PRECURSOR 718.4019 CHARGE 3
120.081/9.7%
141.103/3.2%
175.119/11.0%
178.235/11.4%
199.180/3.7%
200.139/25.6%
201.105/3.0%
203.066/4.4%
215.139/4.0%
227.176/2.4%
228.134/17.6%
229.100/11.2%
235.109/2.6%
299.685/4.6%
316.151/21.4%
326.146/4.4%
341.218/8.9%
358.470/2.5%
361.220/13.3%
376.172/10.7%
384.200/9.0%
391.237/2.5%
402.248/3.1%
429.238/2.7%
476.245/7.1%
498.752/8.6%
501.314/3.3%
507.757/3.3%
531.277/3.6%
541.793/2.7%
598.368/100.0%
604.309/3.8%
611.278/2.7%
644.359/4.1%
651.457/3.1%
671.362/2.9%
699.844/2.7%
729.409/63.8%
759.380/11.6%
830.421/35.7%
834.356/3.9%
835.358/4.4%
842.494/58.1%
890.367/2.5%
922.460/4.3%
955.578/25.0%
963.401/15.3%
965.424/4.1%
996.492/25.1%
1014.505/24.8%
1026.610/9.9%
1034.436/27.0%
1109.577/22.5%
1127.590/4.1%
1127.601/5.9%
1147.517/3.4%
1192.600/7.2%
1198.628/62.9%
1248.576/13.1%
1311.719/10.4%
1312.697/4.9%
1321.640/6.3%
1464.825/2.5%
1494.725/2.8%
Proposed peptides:
1. FVHFIDAPSLALIMPVVQR (prob. 99%)
Elemental formula: C102H161N25O24S
Neutral mass: 2152.184 Da
Order not shown by the fragments: F1-H3, P8-S9, V17-Q18
Peaks accounted for: 175.12 -> y1 +R | 402.25 -> y3 +VQ | 501.31 -> y4 +V | 598.37 -> y5 +P | 299.69 -> y5^2+ | 729.41 -> y6 +M | 842.49 -> y7 +I | 955.58 -> y8 +L | 1026.61 -> y9 +A | 384.20 -> b3 +FVH | 531.28 -> b4 +F | 644.36 -> b5 +I | 759.38 -> b6 +D | 830.42 -> b7 +A | 1014.51 -> b9 +PS | 507.76 -> b9^2+ | 1127.59 -> b10 +L | 1198.63 -> b11 +A | 1311.72 -> b12 +L | 996.49 -> b9-H2O | 498.75 -> b9-H2O^2+ | 1109.58 -> b10-H2O | 199.18 -> int. LI-CO | 200.14 -> int. VQ-CO | 201.11 -> int. MP-CO | 227.18 -> int. LI | 228.13 -> int. VQ | 229.10 -> int. MP | 120.08 -> immonium F

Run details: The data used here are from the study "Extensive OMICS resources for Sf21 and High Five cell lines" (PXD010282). Species listed for the study: Spodoptera frugiperda and Trichoplusia ni. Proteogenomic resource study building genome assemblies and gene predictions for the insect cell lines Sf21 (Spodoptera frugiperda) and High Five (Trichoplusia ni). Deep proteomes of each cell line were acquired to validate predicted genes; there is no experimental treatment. Sample conditions: strain: High Five; material: cells; extract: tryptic peptides, high pH reversed-phase prefractionated; method: MaxQuant Andromeda peak list, HCD FTMS. Digestion of the proteins employed trypsin. The peak lists were processed by MaxQuant, which moves fragments of known charge to their 1+ m/z.